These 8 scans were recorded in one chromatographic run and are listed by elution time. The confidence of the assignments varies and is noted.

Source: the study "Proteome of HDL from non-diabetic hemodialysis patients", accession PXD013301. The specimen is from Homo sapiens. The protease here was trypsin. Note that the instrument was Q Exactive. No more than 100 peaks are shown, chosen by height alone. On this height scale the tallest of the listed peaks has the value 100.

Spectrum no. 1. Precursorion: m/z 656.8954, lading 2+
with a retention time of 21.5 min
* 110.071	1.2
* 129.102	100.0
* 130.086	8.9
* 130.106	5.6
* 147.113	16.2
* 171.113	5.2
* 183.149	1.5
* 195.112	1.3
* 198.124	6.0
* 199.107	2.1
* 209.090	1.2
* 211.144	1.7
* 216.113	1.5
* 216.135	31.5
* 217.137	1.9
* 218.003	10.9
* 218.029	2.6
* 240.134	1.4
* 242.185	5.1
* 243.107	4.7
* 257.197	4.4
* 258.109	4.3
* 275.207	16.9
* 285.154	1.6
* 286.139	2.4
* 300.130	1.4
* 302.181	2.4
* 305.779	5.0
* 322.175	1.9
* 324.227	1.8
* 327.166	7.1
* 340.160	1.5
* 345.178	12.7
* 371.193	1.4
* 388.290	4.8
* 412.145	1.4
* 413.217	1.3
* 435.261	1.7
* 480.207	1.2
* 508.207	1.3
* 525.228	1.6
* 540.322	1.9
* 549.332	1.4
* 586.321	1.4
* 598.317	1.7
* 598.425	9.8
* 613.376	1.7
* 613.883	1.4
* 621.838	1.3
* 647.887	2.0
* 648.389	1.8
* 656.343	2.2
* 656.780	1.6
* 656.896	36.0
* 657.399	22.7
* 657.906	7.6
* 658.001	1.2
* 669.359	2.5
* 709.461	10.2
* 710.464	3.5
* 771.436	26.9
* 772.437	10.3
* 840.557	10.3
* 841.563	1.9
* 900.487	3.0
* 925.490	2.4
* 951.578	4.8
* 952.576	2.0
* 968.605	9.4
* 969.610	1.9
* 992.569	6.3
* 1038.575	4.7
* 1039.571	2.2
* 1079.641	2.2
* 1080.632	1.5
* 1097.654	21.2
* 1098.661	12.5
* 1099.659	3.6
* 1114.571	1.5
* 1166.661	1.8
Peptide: SKEQLT(fo)PLIKK
Confidence: high
Lower-ranked matches: none in contention
Modifications: formylation on T6 | Theoretical neutral mass: 1311.7762 Da | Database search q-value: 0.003 | Organism: Homo sapiens | Order not fixed by the main ion series: P7-L8
Fragment assignments:
  129.102 y1-H2O
  656.896 parent^2
  216.135 b2
  657.399 parent^2 isotope
  1097.654 y9
  275.207 y2
  147.113 y1
  345.178 b3
  1098.661 y9 isotope
  840.557 y7
  709.461 y6-H2O
  598.425 y5
  968.605 y8
  130.086 y1-NH3
  657.906 parent^2 2nd isotope
  327.166 b3-H2O
  198.124 b2-H2O
  130.106 y1-H2O isotope
  242.185 int. IK
  388.290 y3
  951.578 y8-NH3
  1038.575 b9
  257.197 y2-H2O
  258.109 int. EQ
  1099.659 y9 2nd isotope
  710.464 y6-H2O isotope
  925.490 b8
  1039.571 b9 isotope
  1079.641 y9-H2O
  199.107 b2-NH3
  647.887 parent-H2O^2
  952.576 y8-NH3 isotope
  217.137 b2 isotope
  540.322 y9-H2O^2
  969.610 y8 isotope
  841.563 y7 isotope
  1166.661 b10
  648.389 parent-H2O^2 isotope
  324.227 int. PLI
  211.144 int. PL
  613.376 y10^2
  285.154 b5-NH3^2
  183.149 int. PL-CO
  586.321 b5
  613.883 y10^2 isotope
  549.332 y9^2
  371.193 int. EQL

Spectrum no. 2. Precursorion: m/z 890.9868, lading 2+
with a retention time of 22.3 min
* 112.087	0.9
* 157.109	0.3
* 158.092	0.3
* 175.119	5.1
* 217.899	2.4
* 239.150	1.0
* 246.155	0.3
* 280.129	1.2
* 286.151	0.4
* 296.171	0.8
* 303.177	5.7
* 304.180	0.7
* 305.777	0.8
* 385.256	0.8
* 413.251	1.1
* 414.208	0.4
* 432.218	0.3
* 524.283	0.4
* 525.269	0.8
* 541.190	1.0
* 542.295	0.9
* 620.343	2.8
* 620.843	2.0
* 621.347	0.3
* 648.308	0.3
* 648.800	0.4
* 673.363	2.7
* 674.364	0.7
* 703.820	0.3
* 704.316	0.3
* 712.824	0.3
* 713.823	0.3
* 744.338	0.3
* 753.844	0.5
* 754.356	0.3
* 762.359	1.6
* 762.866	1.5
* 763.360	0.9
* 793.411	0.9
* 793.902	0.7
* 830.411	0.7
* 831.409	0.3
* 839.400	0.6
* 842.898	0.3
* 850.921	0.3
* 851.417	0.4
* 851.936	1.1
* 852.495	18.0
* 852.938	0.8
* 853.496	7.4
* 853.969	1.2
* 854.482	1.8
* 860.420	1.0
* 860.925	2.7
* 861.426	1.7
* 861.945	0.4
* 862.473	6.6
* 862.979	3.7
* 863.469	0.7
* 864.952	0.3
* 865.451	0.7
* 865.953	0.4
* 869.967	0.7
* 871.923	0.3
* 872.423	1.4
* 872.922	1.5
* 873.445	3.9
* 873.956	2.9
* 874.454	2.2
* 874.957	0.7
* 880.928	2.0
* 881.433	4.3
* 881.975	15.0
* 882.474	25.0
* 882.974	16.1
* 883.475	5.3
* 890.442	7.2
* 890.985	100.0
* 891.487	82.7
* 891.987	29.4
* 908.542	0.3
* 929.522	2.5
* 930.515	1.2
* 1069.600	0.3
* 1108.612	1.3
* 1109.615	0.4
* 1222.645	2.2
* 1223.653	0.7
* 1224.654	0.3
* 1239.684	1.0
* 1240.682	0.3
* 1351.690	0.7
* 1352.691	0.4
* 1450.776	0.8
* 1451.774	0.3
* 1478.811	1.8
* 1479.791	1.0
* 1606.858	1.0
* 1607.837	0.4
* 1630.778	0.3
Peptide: (cam)-QKVEPLRAELQEGAR
Confidence: low
Lower-ranked matches: QK(cam)VEPLRAELQEGAR - very low
Fragment assignments for the leading candidate:
  890.985 parent^2
  891.487 parent^2 isotope
  891.987 parent^2 2nd isotope
  882.474 parent-NH3^2
  882.974 parent-NH3^2 isotope
  881.975 parent-H2O^2
  303.177 y3
  883.475 parent-NH3^2 2nd isotope
  175.119 y1
  873.445 y8
  620.343 y11^2
  673.363 y6
  1222.645 y11-NH3
  874.454 y8 isotope
  620.843 y11^2 isotope
  1478.811 b12
  1108.612 b9
  413.251 b3
  1239.684 y11
  1606.858 b14
  112.087 imm(R-NH3)
  542.295 b4
  525.269 b4-NH3
  1450.776 y13-NH3
  385.256 a3
  296.171 b2-H2O
  674.364 y6 isotope
  1223.653 y11-NH3 isotope
  1351.690 y12-NH3
  304.180 y3 isotope
  414.208 y4-H2O
  286.151 y3-NH3
  524.283 b4-H2O
  1109.615 b9 isotope
  1352.691 y12-NH3 isotope
  158.092 a1
  432.218 y4
  1451.774 y13-NH3 isotope
  1240.682 y11 isotope
  157.109 y1-H2O
  621.347 y11^2 2nd isotope
  908.542 b7
  1224.654 y11-NH3 2nd isotope
  246.155 y2

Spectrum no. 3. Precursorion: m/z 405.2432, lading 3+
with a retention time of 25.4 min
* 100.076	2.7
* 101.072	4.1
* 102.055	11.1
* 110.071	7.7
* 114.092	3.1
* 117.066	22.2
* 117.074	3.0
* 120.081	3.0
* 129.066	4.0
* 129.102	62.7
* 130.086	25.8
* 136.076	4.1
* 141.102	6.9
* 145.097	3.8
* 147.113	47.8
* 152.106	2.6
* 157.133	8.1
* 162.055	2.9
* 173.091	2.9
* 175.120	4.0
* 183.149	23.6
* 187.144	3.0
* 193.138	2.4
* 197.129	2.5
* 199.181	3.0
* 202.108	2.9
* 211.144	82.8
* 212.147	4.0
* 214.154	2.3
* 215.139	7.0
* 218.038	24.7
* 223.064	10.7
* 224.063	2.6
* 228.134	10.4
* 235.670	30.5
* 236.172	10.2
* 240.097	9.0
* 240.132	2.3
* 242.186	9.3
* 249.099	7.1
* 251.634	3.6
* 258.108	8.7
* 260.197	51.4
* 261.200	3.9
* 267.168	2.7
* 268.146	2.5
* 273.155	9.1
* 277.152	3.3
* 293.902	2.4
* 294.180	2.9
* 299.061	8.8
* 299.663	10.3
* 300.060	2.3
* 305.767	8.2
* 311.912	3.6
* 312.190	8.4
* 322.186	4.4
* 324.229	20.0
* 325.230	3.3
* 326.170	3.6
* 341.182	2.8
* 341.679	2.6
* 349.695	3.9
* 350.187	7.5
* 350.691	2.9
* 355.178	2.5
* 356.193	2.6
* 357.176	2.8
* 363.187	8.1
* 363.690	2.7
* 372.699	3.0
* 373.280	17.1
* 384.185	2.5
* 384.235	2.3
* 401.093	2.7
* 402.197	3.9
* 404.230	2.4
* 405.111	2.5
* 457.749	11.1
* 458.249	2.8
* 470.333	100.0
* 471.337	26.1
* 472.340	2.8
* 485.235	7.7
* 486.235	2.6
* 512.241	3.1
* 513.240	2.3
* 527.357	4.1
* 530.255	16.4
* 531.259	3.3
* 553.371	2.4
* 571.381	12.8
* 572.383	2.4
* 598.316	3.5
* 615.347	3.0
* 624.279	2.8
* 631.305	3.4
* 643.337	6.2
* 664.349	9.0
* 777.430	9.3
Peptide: (cam)-SKEQLTPLIK
Confidence: low
Lower-ranked matches: SK(cam)EQLTPLIK - very low
Fragment assignments for the leading candidate:
  470.333 y4
  129.102 y1-H2O
  260.197 y2
  147.113 y1
  235.670 y4^2
  471.337 y4 isotope
  130.086 y1-NH3
  117.066 a1
  324.229 int. PLI
  373.280 y3
  530.255 b4
  571.381 y5
  102.055 imm(E)
  236.172 y4^2 isotope
  242.186 y2-H2O
  273.155 b2
  312.190 int. LTP
  643.337 b5
  101.072 imm(Q)
  402.197 b3
  261.200 y2 isotope
  531.259 b4 isotope
  325.230 int. PLI isotope
  512.241 b4-H2O
  615.347 a5
  372.699 b6^2
  187.144 y3^2
  294.180 int. LTP-H2O
  472.340 y4 2nd isotope
  384.185 b3-H2O
  553.371 y5-H2O
  572.383 y5 isotope

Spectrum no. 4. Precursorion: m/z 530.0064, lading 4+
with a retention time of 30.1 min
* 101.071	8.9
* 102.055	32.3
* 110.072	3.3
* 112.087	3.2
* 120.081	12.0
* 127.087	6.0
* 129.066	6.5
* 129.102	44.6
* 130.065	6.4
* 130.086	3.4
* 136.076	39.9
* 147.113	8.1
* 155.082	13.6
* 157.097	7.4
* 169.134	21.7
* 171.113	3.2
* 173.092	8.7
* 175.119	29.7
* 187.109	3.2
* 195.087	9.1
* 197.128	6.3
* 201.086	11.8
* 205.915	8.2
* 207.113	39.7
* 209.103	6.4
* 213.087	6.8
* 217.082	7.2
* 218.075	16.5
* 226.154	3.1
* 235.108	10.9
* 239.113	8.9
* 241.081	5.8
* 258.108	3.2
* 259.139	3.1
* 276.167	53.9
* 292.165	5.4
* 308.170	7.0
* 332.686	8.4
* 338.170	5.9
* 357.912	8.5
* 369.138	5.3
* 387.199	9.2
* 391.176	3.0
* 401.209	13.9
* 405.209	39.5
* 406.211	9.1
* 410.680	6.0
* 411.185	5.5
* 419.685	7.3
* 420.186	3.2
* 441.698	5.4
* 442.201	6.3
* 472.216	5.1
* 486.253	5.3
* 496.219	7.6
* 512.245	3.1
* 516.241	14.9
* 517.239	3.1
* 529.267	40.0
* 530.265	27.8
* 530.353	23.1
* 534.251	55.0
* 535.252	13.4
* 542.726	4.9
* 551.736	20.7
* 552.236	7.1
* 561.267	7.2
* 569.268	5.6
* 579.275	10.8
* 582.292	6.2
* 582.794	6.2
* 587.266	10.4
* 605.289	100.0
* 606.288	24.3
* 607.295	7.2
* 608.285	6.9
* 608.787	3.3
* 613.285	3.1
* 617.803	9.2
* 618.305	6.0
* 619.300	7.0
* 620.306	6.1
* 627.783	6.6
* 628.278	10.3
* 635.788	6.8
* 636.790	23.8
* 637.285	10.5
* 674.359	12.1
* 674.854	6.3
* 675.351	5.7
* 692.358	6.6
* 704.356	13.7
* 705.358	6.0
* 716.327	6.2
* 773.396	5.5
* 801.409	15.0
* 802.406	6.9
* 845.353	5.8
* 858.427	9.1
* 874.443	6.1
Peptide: AYKSELEEQLTPVAEETR with an aluminium ion in place of three protons (+23.958 Da) (unlocalised)
Confidence: high
Lower-ranked matches: none in contention
Organism: Homo sapiens
Fragment assignments:
  605.289 y5
  534.251 y4
  276.167 y2
  136.076 imm(Y)
  207.113 a2
  405.209 y3
  102.055 imm(E)
  175.119 y1
  606.288 y5 isotope
  169.134 int. PV-CO
  551.736 b9^2
  801.409 y7
  516.241 y4-H2O
  401.209 y7^2
  704.356 y6
  535.252 y4 isotope
  674.359 b6-H2O
  201.086 int. AE
  235.108 b2
  579.275 b5
  387.199 y3-H2O
  406.211 y3 isotope
  101.071 imm(Q)
  173.092 int. AE-CO
  607.295 y5 2nd isotope
  561.267 b5-H2O
  217.082 int. SE
  552.236 b9^2 isotope
  608.285 b10^2
  802.406 y7 isotope
  692.358 b6
  197.128 int. PV
  705.358 y6 isotope
  338.170 b6-NH3^2
  292.165 int. YK
  542.726 b9-H2O^2
  608.787 b10^2 isotope
  171.113 int. VA
  112.087 imm(R-NH3)
  259.139 y2-NH3
  512.245 y17^4

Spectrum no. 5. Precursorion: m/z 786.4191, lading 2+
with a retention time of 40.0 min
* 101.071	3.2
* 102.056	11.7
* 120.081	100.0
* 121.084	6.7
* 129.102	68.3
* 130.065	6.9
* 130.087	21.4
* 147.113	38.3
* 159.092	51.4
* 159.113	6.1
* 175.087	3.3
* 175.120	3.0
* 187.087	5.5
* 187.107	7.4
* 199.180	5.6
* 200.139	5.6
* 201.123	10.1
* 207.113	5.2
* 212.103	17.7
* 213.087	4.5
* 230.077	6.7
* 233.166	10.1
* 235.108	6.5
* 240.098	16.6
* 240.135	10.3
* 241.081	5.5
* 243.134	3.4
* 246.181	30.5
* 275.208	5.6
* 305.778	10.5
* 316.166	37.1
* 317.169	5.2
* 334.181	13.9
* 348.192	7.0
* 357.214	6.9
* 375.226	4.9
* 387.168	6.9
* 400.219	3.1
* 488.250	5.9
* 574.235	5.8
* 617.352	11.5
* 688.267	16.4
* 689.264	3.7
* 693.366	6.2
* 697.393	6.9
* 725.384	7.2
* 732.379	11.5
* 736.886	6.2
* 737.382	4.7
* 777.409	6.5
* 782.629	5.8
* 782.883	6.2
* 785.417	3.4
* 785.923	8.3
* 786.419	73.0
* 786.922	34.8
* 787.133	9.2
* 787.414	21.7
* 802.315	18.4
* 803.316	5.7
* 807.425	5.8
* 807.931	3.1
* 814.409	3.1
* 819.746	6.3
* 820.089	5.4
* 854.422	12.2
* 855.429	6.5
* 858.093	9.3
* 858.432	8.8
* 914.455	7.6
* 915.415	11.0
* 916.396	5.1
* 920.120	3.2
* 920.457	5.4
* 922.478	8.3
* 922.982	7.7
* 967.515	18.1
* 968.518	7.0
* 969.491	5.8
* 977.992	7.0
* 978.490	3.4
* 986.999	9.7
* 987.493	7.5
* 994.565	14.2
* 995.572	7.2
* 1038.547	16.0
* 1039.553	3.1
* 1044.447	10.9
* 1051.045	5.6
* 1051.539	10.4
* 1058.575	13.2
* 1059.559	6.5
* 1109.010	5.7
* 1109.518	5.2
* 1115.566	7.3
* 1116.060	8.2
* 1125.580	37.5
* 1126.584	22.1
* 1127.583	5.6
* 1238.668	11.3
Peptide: VSFLSALEE(cam)YTKK
Confidence: moderate
Lower-ranked matches: none in contention
Fragment assignments:
  120.081 imm(F)
  786.419 parent^2
  129.102 y1-H2O
  147.113 y1
  1125.580 y9
  316.166 b3-H2O
  786.922 parent^2 isotope
  1126.584 y9 isotope
  130.087 y1-NH3
  967.515 y7
  1038.547 y8
  334.181 b3
  854.422 y6
  102.056 imm(E)
  1238.668 y10
  187.107 b2
  725.384 y5
  348.192 int. SFL
  968.518 y7 isotope
  121.084 imm(F) isotope
  855.429 y6 isotope
  777.409 parent-H2O^2
  736.886 y12^2
  693.366 y11^2
  159.113 a2
  1127.583 y9 2nd isotope
  275.208 y2
  317.169 b3-H2O isotope
  737.382 y12^2 isotope
  1039.553 y8 isotope

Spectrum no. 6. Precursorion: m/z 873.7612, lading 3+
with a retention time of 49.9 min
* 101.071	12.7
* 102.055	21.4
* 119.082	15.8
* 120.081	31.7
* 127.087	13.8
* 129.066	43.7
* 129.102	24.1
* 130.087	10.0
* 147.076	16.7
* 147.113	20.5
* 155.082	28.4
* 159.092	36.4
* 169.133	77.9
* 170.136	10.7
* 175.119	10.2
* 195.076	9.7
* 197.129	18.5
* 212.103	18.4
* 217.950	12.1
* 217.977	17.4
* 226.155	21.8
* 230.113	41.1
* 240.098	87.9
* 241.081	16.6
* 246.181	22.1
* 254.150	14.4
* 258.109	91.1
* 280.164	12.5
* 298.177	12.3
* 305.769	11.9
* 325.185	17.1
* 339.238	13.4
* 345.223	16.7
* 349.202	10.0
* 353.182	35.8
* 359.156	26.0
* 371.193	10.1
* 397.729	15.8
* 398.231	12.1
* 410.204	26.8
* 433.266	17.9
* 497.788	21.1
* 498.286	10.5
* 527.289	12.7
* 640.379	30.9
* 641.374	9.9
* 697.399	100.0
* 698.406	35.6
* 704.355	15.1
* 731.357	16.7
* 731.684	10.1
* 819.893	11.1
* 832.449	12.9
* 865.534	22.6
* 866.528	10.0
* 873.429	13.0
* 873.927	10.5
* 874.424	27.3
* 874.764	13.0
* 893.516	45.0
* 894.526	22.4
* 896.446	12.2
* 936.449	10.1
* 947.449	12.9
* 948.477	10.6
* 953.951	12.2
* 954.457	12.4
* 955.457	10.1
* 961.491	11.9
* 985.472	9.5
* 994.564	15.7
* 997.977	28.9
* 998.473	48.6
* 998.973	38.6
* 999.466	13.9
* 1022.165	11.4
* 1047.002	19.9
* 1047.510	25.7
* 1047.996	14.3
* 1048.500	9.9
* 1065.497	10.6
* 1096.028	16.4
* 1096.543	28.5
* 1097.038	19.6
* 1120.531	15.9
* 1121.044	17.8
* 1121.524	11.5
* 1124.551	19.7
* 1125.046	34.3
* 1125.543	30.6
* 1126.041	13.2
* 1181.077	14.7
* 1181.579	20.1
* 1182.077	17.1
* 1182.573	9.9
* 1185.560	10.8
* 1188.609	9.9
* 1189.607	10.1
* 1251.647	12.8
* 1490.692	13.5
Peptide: EQLGPVTQEFWDN(deam)LEKETEGLR
Confidence: moderate
Lower-ranked matches: EQLGPVTQEFWDNLEKETEGLR with an M+1 precursor - very low
Organism: Homo sapiens
Fragment assignments for the leading candidate:
  258.109 b2
  240.098 b2-H2O
  998.473 y16^2
  230.113 a2
  998.973 y16^2 isotope
  159.092 imm(W)
  353.182 b3-H2O
  1125.046 y19^2
  120.081 imm(F)
  1125.543 y19^2 isotope
  1096.543 y18^2
  410.204 b4-H2O
  359.156 int. TQE
  102.055 a1
  1097.038 y18^2 isotope
  345.223 y3
  241.081 b2-NH3
  704.355 y6
  254.150 int. GPV
  1490.692 y12
  1126.041 y19^2 2nd isotope
  832.449 y7
  101.071 imm(Q)
  280.164 int. PVT-H2O
  298.177 int. PVT
  961.491 y8
  175.119 y1
  371.193 b3
  1189.607 y10

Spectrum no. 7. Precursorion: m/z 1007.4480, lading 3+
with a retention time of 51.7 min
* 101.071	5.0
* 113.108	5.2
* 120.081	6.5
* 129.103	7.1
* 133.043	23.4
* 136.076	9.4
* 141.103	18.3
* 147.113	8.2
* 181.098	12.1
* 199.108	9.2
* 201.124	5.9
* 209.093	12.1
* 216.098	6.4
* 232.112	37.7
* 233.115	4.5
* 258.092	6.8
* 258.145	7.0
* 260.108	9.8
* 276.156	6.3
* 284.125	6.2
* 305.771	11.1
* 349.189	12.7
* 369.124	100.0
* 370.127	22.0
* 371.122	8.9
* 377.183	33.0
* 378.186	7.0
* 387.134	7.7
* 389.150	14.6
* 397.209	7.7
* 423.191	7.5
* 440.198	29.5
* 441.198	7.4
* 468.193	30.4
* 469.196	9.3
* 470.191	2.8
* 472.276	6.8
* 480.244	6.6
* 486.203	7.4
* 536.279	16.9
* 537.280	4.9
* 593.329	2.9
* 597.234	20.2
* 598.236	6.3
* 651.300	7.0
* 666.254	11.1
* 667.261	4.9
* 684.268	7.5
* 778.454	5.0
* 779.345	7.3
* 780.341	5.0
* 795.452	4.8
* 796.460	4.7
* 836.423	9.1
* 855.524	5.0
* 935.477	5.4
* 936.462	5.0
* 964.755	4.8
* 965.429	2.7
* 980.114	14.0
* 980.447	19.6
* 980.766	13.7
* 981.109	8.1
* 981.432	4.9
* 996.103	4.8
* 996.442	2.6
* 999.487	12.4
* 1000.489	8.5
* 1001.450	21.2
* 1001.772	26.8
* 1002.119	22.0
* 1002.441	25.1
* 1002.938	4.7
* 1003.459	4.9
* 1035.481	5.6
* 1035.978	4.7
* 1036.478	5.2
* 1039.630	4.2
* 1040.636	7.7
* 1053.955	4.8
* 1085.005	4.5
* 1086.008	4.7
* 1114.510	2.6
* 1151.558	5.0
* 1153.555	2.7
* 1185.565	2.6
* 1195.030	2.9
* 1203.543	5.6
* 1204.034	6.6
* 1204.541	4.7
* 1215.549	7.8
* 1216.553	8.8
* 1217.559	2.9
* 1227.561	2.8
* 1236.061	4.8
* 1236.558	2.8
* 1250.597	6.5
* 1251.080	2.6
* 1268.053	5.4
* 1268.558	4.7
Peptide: unknown

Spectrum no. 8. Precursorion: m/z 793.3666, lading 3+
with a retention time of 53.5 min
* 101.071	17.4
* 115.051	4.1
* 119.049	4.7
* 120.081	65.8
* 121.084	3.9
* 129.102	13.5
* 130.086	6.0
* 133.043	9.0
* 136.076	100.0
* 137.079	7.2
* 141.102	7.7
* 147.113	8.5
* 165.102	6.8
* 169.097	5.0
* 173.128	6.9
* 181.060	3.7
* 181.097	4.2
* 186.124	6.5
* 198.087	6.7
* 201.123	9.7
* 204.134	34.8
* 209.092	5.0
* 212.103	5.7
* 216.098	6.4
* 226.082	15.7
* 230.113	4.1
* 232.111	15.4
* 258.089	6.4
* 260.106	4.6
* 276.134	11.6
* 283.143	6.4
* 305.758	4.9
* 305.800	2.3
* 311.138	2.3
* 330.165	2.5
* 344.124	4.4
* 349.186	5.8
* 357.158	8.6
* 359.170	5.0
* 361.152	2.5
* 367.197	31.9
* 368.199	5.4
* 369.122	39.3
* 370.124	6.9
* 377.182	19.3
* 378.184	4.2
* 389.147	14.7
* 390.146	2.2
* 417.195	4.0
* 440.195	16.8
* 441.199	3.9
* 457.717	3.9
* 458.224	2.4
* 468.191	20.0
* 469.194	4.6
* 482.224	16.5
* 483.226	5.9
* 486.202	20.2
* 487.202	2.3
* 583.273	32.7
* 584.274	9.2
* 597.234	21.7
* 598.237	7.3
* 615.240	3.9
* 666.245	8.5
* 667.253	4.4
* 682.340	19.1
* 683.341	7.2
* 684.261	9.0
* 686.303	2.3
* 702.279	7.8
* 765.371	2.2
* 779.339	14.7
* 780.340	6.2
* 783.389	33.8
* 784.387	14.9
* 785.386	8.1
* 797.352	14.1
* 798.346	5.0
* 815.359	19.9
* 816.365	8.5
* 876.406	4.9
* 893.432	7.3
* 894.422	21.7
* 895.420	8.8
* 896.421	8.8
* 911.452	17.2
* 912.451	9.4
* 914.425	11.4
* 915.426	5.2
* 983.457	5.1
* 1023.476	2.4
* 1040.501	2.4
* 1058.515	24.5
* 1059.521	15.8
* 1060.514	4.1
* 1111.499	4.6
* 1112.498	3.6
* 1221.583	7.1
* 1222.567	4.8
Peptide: EPC(cam)VESLVS(fo)QYFQTVTDYGK
Confidence: moderate
Lower-ranked matches: none in contention
Fragment assignments:
  136.076 imm(Y)
  120.081 imm(F)
  369.122 b3-H2O
  204.134 y2
  783.389 y7
  583.273 y5
  367.197 y3
  1058.515 y9
  597.234 b5-H2O
  894.422 y8-NH3
  486.202 b4
  468.191 b4-H2O
  815.359 b7
  377.182 int. FQT
  682.340 y6
  101.071 imm(Q)
  911.452 y8
  482.224 y4
  1059.521 y9 isotope
  232.111 int. C(cam)V-CO
  784.387 y7 isotope
  389.147 int. C(cam)VE
  797.352 b7-H2O
  129.102 y1-H2O
  276.134 int. FQ
  914.425 b8
  201.123 int. SL
  912.451 y8 isotope
  584.274 y5 isotope
  684.261 b6-H2O
  133.043 imm(C(cam))
  895.420 y8-NH3 isotope
  896.421 b8-H2O
  357.158 int. PC(cam)V
  816.365 b7 isotope
  147.113 y1
  785.386 y7 2nd isotope
  702.279 b6
  598.237 b5-H2O isotope
  893.432 y8-H2O
  137.079 imm(Y) isotope
  683.341 y6 isotope
  1221.583 y10
  370.124 b3-H2O isotope
  173.128 int. SL-CO
  186.124 y2-H2O
  258.089 int. PC(cam)
  283.143 int. YF-CO
  130.086 y1-NH3
  483.226 y4 isotope
  349.186 y3-H2O
  212.103 int. QT-H2O
  368.199 y3 isotope
  915.426 b8 isotope
  209.092 b2-H2O
  359.170 int. FQT-H2O
  469.194 b4-H2O isotope
  260.106 int. C(cam)V
  378.184 int. FQT isotope
  230.113 int. QT
  417.195 int. TVTD
  121.084 imm(F) isotope
  615.240 b5
  330.165 int. ESL
  1040.501 y9-H2O
  311.138 int. YF
  487.202 b4 isotope
  390.146 int. C(cam)VE isotope
  765.371 y7-H2O